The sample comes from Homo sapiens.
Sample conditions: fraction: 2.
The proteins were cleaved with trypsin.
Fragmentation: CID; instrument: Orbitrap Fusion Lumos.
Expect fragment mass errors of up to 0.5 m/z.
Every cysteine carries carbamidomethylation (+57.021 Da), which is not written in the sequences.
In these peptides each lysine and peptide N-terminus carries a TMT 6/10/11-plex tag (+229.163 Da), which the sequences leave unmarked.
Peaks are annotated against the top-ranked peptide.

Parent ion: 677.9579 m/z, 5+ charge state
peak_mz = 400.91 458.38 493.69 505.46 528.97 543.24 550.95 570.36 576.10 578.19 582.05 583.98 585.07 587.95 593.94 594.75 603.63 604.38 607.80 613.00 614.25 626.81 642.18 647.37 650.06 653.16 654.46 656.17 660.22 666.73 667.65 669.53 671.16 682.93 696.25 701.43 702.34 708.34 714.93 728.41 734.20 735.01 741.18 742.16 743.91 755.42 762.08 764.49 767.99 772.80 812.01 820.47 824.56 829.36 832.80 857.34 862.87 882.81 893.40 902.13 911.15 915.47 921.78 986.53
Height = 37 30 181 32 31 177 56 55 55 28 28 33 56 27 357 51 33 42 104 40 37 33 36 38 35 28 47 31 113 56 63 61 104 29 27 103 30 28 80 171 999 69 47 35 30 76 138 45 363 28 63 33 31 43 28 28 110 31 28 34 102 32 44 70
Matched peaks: 911.15 = y16++ | 607.80 = y16+++ | 734.20 = y20+++ | 767.99 = y21+++ | 701.43 = b4 | 915.47 = b6 | 986.53 = b7 | 493.69 = b7++ | 543.24 = b8++ | 593.94 = b9++ | 762.08 = y21-H2O+++ or y21-NH3+++ | 862.87 = y15++ or y24+++ | 702.34 = b4 M+1
Assignment: GWDLVDAVTPGPQPTLEQLEEGGPRPLER (99%)
Modifications: only the fixed ones
Precursor error: +0.4 ppm
Explained intensity: 54%
Bonds covered: 6 of 28
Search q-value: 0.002
Order not fixed by the main ion series: G1-L4, V5-D6, P10-Q13, P14-R29